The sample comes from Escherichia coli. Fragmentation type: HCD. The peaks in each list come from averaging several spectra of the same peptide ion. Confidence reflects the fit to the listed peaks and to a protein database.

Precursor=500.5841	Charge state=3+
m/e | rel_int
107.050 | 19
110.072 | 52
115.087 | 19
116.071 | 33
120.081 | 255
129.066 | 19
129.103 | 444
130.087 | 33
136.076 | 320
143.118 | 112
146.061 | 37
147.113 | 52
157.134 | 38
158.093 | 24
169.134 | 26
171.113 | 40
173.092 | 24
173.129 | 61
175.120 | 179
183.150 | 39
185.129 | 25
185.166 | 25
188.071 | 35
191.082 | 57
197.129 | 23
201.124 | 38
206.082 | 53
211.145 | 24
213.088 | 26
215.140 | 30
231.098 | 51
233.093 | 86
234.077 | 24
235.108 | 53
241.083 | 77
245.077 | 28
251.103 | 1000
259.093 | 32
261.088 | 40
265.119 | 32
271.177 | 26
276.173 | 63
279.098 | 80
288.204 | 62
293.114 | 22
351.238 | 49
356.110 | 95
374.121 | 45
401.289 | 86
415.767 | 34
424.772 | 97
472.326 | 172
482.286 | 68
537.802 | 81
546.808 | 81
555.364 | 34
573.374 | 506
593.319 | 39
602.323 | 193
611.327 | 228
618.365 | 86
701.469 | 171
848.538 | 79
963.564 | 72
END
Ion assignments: y1+ (175.120); y2+ (288.204); y3+ (401.289); y4+ (472.326); y5+ (573.374); y6+ (701.469); y6++ (351.238); y7+ (848.538); y7++ (424.772); y8+ (963.564); y8++ (482.286); y9++ (546.808); y10++ (611.327); b2+ (279.098); y1-NH3+ (158.093); y2-NH3+ (271.177); y5-H2O+ (555.364); y7-H2O++ (415.767); y9-H2O++ (537.802); y10-H2O++ (602.323); b2-H2O+ (261.088); a2+ (251.103); internal-AL-CO (157.134); internal-TA (173.092); internal-AL (185.129); internal-EE-CO (231.098); internal-EE-H2O (241.083); internal-ED (245.077); internal-EE (259.093); internal-YE-CO (265.119); internal-FK (276.173); internal-YE (293.114); internal-EED-H2O (356.110); internal-EED (374.121); imm F (120.081); imm Y (136.076)
Best hit: DYEEDFKTALLR 99%
Mods: none
Formula: C67H102N16O23
Intensity explained: 74%
Protein: Protein YihD (yihD, P0ADP9)
Organism: Escherichia coli
Residues the ladder does not order: D1-Y2